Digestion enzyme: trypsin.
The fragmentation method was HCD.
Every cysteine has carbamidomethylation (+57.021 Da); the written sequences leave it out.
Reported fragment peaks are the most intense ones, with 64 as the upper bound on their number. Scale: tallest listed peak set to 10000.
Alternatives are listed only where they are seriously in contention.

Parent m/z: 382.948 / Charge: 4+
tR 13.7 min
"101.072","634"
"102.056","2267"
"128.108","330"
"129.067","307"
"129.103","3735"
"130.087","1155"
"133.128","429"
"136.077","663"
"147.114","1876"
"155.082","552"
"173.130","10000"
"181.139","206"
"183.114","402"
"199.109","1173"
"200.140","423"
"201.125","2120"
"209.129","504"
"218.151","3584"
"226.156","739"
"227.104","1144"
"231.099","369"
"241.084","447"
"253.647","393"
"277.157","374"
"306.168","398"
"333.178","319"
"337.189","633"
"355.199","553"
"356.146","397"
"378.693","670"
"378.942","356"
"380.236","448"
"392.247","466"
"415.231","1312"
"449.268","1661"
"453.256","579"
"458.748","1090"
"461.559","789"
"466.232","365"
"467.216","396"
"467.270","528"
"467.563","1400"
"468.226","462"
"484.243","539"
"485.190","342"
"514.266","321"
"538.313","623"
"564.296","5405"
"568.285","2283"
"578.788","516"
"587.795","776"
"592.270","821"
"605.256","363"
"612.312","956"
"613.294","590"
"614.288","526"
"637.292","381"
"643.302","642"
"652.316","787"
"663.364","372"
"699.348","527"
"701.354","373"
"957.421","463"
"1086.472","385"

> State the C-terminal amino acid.
K, that is, lysine.

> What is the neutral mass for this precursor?
In daltons, 1527.763, from (m/z − 1.00728) × 4.

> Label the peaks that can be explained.
147.11 -> y(1)+ +K | 218.15 -> y(2)+ +A | 333.18 -> y(3)+ +D | 415.23 -> y(7)++ | 277.16 -> y(7)+++ | 458.75 -> y(8)++ +S | 306.17 -> y(8)+++ | 587.80 -> y(10)++ +EE | 652.32 -> y(11)++ +E | 467.56 -> y(12)+++ +P | 226.16 -> b(2)+ +KP | 355.20 -> b(3)+ +E | 484.24 -> b(4)+ +E | 613.29 -> b(5)+ +E | 461.56 -> b(12)+++ | 129.10 -> y(1)-H2O+ | 130.09 -> y(1)-NH3+ | 200.14 -> y(2)-H2O+ | 201.13 -> y(2)-NH3+ | 514.27 -> y(9)-H2O++ | 578.79 -> y(10)-H2O++ | 643.30 -> y(11)-H2O++ | 209.13 -> b(2)-NH3+ | 337.19 -> b(3)-H2O+ | 466.23 -> b(4)-H2O+ | 467.22 -> b(4)-NH3+ | 378.69 -> precursor-NH3++++ | 356.15 -> int PEE | 485.19 -> int PEEE | 612.31 -> int PRKDD | 102.06 -> Imm-E | 378.94 -> precursor-NH3++++ isotope

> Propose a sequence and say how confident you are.
KPEEESPRKDDAK 99%

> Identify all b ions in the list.
b2, b3, b4, b5 and b12.

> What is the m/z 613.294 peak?
The peak at m/z 613.294 comes from b(5)+, that is, the first 5 residues (KPEEE), charge 1+.